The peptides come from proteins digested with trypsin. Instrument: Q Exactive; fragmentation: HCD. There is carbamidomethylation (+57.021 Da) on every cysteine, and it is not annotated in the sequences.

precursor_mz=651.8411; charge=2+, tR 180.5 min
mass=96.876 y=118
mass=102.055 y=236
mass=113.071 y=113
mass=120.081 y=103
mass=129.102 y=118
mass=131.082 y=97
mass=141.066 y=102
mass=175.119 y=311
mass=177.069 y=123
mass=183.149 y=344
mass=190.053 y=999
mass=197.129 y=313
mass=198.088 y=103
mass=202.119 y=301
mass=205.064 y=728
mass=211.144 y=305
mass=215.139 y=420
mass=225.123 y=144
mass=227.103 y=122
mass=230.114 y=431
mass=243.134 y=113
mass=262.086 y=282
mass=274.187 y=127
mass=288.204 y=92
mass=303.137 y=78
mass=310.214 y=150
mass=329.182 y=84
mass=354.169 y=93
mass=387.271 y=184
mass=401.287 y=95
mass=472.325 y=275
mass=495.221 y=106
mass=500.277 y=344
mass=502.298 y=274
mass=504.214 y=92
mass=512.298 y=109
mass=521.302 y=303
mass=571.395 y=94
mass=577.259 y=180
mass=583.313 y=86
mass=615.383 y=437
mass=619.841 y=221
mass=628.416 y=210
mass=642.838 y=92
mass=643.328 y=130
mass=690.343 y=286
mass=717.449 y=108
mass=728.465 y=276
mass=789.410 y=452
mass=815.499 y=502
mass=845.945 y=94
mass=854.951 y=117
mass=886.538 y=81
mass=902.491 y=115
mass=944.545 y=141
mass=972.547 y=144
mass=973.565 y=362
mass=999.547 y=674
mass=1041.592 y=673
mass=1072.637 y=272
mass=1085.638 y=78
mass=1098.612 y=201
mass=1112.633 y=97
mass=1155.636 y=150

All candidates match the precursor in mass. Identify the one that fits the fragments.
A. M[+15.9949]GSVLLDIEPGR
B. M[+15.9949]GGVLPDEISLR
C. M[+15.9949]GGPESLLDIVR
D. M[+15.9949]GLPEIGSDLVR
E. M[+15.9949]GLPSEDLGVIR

C fits best.

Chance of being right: 0.99
Annotated peaks:
ion	m/z
imm E	102.055
b2-CH4SO	141.066
y1	175.119
a2	177.069
b3-CH4SO	198.088
b2	205.064
b3	262.086
y2	274.187
y3	387.271
y4	502.298
y9-H2O++	512.298
y9++	521.302
y5	615.383
prec-CH4SO++	619.841
prec-H2O++	642.838
prec-NH3++	643.328
y6	728.465
y7	815.499
y8	944.545
y9	1041.592
y10	1098.612
y11	1155.636
Likely co-fragmented peptide: EIELEDHIENTGVALIR (3+, m/z 651.01): b2 243.134, y2 288.204, y3 401.287, y4 472.325, y5 571.395, y6 628.416, y9 972.547, y10 1085.638